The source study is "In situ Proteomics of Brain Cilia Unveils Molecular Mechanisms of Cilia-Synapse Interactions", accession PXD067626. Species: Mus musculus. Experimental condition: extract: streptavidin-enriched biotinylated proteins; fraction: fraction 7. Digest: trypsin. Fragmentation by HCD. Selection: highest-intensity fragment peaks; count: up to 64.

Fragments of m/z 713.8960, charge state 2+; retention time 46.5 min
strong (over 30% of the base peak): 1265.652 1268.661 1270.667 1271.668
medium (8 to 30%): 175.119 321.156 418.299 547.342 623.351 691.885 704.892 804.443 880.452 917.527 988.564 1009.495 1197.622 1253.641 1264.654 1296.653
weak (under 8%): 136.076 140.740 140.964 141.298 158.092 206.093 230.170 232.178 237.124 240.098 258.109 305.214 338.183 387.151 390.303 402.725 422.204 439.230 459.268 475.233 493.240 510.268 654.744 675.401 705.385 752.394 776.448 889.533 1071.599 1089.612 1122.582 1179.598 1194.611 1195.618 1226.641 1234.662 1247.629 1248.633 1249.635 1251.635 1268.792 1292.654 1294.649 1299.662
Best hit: [TMTpro]-LEQEIATYR
Est. probability: 0.99
Formula: C57[13C]7H104N14[15N]2O20; Calculated monoisotopic mass: 1425.7788 Da; Precursor mass error: -1.0 ppm; Backbone bonds with an ion: 8 of 8; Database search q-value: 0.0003
Fragment annotation: y1 +R 175.119 | y2 +Y 338.183 | y3 +T 439.230 | y4 +A 510.268 | y5 +I 623.351 | y6 +E 752.394 | y7 +Q 880.452 | y8 +E 1009.495 | b1 +[TMTpro]-L 418.299 | b2 +E 547.342 | b3 +Q 675.401 | b4 +E 804.443 | b5 +I 917.527 | b6 +A 988.564 | b7 +T 1089.612 | y1-NH3 158.092 | y2-NH3 321.156 | y3-NH3 422.204 | y4-NH3 493.240 | b7-H2O 1071.599 | b8-H2O 1234.662 | a1 390.303 | a4 776.448 | a5 889.533 | p-H2O^2+ 704.892 | p-NH3^2+ 705.385 | int. EQE 387.151 | imm. Y 136.076 | whole tag 305.214